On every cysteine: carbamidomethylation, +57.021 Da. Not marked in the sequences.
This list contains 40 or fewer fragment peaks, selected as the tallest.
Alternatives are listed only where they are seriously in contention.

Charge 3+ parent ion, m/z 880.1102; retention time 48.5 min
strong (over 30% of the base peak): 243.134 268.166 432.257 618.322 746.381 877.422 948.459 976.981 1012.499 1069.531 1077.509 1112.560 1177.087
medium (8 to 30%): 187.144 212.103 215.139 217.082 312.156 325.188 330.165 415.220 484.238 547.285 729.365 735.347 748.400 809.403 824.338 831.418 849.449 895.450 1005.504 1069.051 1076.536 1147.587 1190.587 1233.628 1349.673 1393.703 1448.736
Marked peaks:
y4: 432.257
y5 +D: 547.285
y6 +A: 618.322
y7 +Q: 746.381
y8 +M: 877.422
y9 +A: 948.459
y10 +E: 1077.509
y11 +L: 1190.587
y15²⁺: 831.418
y16²⁺ +Q: 895.450
y17²⁺ +Y: 976.981
y18²⁺ +A: 1012.499
y19²⁺ +I: 1069.051
y20²⁺ +S: 1112.560
y21²⁺ +E: 1177.087
y22²⁺ +L: 1233.628
b4: 415.220
b12: 1349.673
b13 +V: 1448.736
b3-H2O: 268.166
b5-H2O: 484.238
int TL-CO: 187.144
int TL: 215.139
int ES: 217.082
int LE: 243.134
int LES-H2O: 312.156
int LES: 330.165
Proposed sequence: ATLESIAYQTRDVLEAMQADSGIR
Conf.: 99%
Mods: none; Precursor mass error: +0.7 ppm; Matched intensity: 77%; Bond coverage: 17 of 23; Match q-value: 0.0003; Neutral mass: 2637.309 Da

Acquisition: The peptides result from digestion with trypsin. The spectra come from Q Exactive, and fragmentation was by HCD.